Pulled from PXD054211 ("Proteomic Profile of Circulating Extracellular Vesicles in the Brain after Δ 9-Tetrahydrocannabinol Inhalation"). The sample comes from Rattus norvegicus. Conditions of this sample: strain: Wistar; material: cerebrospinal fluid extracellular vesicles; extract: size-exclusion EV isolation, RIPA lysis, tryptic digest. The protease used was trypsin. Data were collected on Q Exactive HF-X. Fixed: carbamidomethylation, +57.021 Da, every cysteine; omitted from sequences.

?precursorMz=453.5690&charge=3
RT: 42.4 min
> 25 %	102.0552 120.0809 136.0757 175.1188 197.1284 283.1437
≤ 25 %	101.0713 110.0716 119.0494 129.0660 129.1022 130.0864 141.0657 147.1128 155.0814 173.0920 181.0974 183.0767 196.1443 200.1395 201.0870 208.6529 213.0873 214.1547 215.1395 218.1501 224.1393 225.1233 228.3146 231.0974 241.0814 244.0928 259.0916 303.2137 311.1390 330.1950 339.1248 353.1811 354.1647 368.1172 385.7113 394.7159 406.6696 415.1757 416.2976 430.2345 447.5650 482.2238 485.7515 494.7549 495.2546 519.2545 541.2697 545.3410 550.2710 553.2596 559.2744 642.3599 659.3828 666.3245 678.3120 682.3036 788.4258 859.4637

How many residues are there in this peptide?
11 amino acid residues.

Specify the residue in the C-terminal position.
It is arginine (R).

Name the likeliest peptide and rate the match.
QLEEAENELKR (0.99)

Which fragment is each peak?
175.1188 y1+ +R; 303.2137 y2+ +K; 416.2976 y3+ +L; 208.6529 y3++; 545.3410 y4+ +E; 659.3828 y5+ +N; 330.1950 y5++; 788.4258 y6+ +E; 394.7159 y6++; 859.4637 y7+ +A; 430.2345 y7++; 494.7549 y8++ +E; 559.2744 y9++ +E; 200.1395 y3-NH3++; 642.3599 y5-NH3+; 385.7113 y6-H2O++; 485.7515 y8-H2O++; 550.2710 y9-H2O++; 224.1393 b2-H2O+; 225.1233 b2-NH3+; 353.1811 b3-H2O+; 354.1647 b3-NH3+; 482.2238 b4-H2O+; 553.2596 b5-H2O+; 682.3036 b6-H2O+; 101.0713 a1+; 214.1547 a2+; 447.5650 prec-H2O+++; 102.0552 immonium E

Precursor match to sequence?
+1.0 ppm, based on a calculated m/z of 453.5685.

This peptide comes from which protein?
Laminin subunit gamma-1 (Lamc1, F1MAA7), residues 1465 to 1475; the same sequence is also encoded elsewhere (other genes: 1).

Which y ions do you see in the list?
y1, y2, y3, y4, y5, y6, y7, y8 and y9.